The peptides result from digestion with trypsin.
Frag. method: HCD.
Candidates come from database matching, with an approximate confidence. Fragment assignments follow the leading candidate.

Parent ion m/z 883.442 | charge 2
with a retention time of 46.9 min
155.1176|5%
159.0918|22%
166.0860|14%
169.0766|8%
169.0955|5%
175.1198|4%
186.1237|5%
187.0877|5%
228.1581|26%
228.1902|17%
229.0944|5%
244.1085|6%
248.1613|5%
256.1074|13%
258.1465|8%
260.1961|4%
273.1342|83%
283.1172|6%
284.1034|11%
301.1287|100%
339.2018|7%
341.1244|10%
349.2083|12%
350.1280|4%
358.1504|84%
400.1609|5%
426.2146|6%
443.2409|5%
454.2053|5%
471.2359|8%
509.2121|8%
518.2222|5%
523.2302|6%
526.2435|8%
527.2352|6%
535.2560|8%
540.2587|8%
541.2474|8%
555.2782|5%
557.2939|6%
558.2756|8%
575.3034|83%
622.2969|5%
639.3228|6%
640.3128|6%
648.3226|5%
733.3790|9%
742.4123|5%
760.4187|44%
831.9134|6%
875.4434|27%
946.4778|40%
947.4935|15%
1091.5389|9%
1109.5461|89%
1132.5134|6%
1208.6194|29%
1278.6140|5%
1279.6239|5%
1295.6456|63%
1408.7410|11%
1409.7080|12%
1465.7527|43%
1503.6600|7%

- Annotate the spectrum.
  159.09 -> imm W; 244.11 -> int WG; 248.16 -> y2; 258.15 -> int GLS; 273.13 -> a2; 283.12 -> b2-H2O; 284.10 -> b2-NH3; 301.13 -> b2; 341.12 -> b3-NH3; 349.21 -> y3; 358.15 -> b3; 443.24 -> a4; 454.21 -> b4-NH3; 471.24 -> b4; 540.26 -> b5-H2O; 541.25 -> b5-NH3; 555.28 -> y9++; 557.29 -> y5-H2O; 575.30 -> y5; 639.32 -> b6-H2O; 640.31 -> b6-NH3; 648.32 -> y11++; 733.38 -> y13++; 742.41 -> y6-H2O; 760.42 -> y6; 875.44 -> y7; 946.48 -> y8; 1091.54 -> y9-H2O; 1109.55 -> y9; 1208.62 -> y10; 1278.61 -> y11-NH3; 1279.62 -> y11-NH3 13C; 1295.65 -> y11; 1408.74 -> y12; 1465.75 -> y13

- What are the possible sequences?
  NWGLSVYADK[+57.0215]PETTK
Confidence: 90%